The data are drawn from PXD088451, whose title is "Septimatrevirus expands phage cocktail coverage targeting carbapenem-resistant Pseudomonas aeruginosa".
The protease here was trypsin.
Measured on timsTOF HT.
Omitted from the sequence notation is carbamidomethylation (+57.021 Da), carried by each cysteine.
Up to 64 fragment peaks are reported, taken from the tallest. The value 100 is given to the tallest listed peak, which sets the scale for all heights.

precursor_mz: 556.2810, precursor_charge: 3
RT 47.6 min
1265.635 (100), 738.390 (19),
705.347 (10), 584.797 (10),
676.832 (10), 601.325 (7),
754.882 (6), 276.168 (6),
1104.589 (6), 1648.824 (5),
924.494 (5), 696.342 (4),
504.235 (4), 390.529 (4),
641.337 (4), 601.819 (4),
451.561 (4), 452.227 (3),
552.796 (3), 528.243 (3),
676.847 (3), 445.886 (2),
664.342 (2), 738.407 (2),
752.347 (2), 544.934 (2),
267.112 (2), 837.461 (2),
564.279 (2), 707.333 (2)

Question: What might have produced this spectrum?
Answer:
- ASVGSPPM(ox)SVPHLDTR (prob. 99%)

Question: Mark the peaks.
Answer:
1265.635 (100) y11, 738.390 (19) y6,
705.347 (10) y13^2, 584.797 (10) y10^2,
676.832 (10) y12^2, 601.325 (7) ?,
754.882 (6) y14^2, 276.168 (6) y2,
1104.589 (6) y10-64, 1648.824 (5) ?,
924.494 (5) y8, 696.342 (4) b14^2,
504.235 (4) ?, 390.529 (4) ?,
641.337 (4) y5, 601.819 (4) ?,
451.561 (4) ?, 452.227 (3) ?,
552.796 (3) y10-64^2, 528.243 (3) ?,
676.847 (3) ?, 445.886 (2) ?,
664.342 (2) ?, 738.407 (2) ?,
752.347 (2) ?, 544.934 (2) ?,
267.112 (2) ?, 837.461 (2) y7,
564.279 (2) internal PHLDT, 707.333 (2) ?

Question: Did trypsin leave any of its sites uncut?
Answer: No missed cleavages.

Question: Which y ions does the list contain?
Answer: y2, y5, y6, y7, y8, y10, y11, y12, y13 and y14.

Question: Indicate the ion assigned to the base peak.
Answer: The peak at m/z 1265.635 belongs to y11, i.e. the last 11 residues (PPMSVPHLDTR), charge 1+.